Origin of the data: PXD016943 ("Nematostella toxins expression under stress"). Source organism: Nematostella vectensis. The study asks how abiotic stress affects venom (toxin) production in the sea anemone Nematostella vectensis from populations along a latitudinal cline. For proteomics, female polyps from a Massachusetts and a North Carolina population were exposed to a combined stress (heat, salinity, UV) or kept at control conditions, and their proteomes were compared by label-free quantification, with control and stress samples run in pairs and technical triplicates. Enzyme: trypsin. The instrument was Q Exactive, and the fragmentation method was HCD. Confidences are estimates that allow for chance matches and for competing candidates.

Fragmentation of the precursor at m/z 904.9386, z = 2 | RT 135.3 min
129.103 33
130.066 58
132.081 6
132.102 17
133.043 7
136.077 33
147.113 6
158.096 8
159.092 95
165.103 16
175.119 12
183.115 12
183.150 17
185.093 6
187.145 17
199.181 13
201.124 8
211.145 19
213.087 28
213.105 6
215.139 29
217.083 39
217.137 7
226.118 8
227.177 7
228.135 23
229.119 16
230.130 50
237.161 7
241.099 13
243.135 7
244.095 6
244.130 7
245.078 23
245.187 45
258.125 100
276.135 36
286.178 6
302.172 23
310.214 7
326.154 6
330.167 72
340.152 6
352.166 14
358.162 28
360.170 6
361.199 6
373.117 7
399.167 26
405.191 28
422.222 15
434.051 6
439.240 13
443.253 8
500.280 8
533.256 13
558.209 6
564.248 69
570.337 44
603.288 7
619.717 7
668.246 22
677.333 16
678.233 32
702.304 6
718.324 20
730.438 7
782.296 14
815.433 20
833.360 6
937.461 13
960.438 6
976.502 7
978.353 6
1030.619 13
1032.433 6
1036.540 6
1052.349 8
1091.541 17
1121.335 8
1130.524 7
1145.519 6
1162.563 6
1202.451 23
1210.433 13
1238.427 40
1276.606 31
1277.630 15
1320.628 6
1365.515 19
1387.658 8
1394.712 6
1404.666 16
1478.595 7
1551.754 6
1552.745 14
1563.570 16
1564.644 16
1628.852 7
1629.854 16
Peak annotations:
* 132.102 = y1
* 245.187 = y2
* 730.438 = y6
* 976.502 = y8
* 1091.541 = y9
* 1162.563 = y10
* 1276.606 = y11
* 1404.666 = y12
* 1551.754 = y13
* 258.125 = b2
* 405.191 = b3
* 533.256 = b4
* 718.324 = b6
* 833.360 = b7
* 1320.628 = b11
* 1564.644 = b13
* 227.177 = y2-H2O
* 1145.519 = y10-NH3
* 1387.658 = y12-NH3
* 230.130 = a2
* 340.152 = internal IDE-H2O
* 358.162 = internal IDE
* 159.092 = immonium W
Best candidate: WAFQNADMDKIDELL, almost certain, 99%
Mods: none
Chemical formula: C81H121N19O26S
Calculated monoisotopic mass: 1807.8451 Da
Bond coverage: 10 of 14
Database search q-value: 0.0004
Protein: Myotrophin (NEMVEDRAFT_v1g241764, A7RZH7)
Taxon: Nematostella vectensis
Observed mass: 1807.863 Da
Residues whose order the peaks leave open: W1-A2, M8-D9, K10-I11, D12-E13